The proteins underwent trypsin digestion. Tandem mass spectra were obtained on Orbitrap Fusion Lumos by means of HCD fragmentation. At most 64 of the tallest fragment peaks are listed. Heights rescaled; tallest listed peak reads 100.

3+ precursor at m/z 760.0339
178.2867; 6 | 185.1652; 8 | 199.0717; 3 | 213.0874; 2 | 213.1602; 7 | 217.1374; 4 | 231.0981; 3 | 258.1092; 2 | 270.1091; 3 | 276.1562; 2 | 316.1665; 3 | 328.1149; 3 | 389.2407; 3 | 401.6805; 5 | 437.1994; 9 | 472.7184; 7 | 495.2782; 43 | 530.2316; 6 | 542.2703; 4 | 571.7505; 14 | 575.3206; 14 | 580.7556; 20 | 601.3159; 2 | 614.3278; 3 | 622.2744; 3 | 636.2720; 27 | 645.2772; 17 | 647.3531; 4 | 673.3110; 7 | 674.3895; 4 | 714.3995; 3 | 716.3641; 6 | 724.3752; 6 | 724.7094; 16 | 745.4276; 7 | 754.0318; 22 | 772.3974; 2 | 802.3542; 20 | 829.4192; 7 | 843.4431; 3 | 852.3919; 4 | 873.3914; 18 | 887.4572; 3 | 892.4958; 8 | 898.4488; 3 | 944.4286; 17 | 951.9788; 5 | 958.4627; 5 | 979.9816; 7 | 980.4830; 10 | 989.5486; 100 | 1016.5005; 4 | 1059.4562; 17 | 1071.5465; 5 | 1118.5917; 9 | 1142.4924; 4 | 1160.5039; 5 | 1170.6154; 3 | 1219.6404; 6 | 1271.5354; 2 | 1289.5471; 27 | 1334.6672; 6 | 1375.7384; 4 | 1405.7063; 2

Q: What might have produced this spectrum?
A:
- RQQEMEAADTEPFAVWLEK [very high]

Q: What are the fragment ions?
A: y2 276.1562, y3 389.2407, y4 575.3206, y5 674.3895, y6 745.4276, y7 892.4958, y8 989.5486, y8++ 495.2782, y9 1118.5917, y10 1219.6404, y11 1334.6672, y12 1405.7063, b4 542.2703, b5 673.3110, b6 802.3542, b6++ 401.6805, b7 873.3914, b7++ 437.1994, b8 944.4286, b8++ 472.7184, b9 1059.4562, b9++ 530.2316, b10 1160.5039, b10++ 580.7556, b11 1289.5471, b11++ 645.2772, b15++ 852.3919, y10-H2O++ 601.3159, b10-H2O 1142.4924, b10-H2O++ 571.7505, b11-H2O 1271.5354, b11-H2O++ 636.2720, precursor-H2O+++ 754.0318, internal-TE-H2O 213.0874, internal-TE 231.0981, internal-QE 258.1092, internal-PFA 316.1665, internal-PFAVWL 714.3995

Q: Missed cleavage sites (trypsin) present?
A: No cut occurred after R1, so the count is 1.